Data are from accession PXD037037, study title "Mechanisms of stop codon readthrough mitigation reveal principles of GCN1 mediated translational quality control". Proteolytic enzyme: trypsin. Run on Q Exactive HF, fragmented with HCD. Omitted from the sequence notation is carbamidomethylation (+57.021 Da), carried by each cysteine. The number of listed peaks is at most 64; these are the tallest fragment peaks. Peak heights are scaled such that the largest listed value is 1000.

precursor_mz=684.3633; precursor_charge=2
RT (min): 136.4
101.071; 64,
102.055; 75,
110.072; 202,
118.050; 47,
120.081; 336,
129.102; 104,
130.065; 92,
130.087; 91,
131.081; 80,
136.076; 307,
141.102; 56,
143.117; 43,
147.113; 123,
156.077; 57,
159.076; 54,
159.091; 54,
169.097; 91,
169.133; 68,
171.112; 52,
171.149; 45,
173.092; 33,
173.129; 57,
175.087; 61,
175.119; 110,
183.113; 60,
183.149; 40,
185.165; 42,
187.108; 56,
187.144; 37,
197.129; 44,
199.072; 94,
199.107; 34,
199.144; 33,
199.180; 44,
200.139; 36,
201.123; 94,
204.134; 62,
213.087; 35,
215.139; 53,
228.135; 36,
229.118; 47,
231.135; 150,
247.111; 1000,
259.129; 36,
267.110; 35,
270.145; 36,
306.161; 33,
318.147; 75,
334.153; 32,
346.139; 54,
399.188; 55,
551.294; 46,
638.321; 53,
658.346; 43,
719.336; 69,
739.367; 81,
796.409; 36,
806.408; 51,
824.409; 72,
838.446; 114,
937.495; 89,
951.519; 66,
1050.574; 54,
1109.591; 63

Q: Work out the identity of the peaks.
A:
101.071 imm(Q)
110.072 imm(H)
159.091 imm(W)
171.149 a2
199.144 b2
247.111 y2
318.147 y3
551.294 b5
638.321 b6
796.409 a7
806.408 b7-H2O
824.409 b7
937.495 b8
1050.574 b9

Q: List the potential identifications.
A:
  VVSQHSWLLAPM, probability 99%